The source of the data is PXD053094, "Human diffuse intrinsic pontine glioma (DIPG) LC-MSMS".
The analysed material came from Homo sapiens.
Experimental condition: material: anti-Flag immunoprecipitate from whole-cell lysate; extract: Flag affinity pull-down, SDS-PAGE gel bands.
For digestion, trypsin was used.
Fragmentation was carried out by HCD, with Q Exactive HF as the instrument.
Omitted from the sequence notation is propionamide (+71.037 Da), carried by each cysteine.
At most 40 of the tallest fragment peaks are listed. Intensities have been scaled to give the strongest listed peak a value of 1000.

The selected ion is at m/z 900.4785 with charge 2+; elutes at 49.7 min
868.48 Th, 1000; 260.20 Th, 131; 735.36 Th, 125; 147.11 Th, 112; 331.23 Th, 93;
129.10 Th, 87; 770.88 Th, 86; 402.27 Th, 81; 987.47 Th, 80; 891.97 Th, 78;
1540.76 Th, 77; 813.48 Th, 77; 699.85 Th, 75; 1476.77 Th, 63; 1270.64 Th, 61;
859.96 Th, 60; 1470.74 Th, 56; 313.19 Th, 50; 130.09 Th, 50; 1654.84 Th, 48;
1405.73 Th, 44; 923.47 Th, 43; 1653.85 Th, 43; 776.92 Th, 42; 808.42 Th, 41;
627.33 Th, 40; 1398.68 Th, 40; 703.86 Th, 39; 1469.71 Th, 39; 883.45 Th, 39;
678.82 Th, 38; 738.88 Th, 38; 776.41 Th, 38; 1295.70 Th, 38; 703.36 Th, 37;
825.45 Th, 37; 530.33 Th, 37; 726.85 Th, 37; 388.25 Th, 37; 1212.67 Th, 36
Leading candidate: LAQQM[Oxidation]ENRPSVQAALK
Confidence: 0.99
Could also be: none found
Modifications: oxidation on M5 | Elemental formula: C75H130N24O25S | Intensity explained: 85% | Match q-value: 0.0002 | Residues the ladder does not order: L1-A2, Q4-M5, E6-R8, P9-V11
Peak identities: y1 +K at 147.11 | y2 +L at 260.20 | y3 +A at 331.23 | y4 +A at 402.27 | y5 +Q at 530.33 | y8 +PSV at 813.48 | y11 +ENR at 1212.67 | y14²⁺ +QQM[Oxidation] at 808.42 | b3 +LAQ at 313.19 | b8 at 987.47 | b11 +PSV at 1270.64 | b12 +Q at 1398.68 | b12²⁺ at 699.85 | b13 +A at 1469.71 | b13²⁺ at 735.36 | b14 +A at 1540.76 | b14²⁺ at 770.88 | b15 +L at 1653.85 | y1-H2O at 129.10 | y1-NH3 at 130.09 | y13-NH3 at 1470.74 | b8-CH4SO at 923.47 | b13-CH4SO at 1405.73 | b13-NH3²⁺ at 726.85 | b14-CH4SO at 1476.77 | prec-CH4SO²⁺ at 868.48 | prec-NH3²⁺ at 891.97 | b15 13C at 1654.84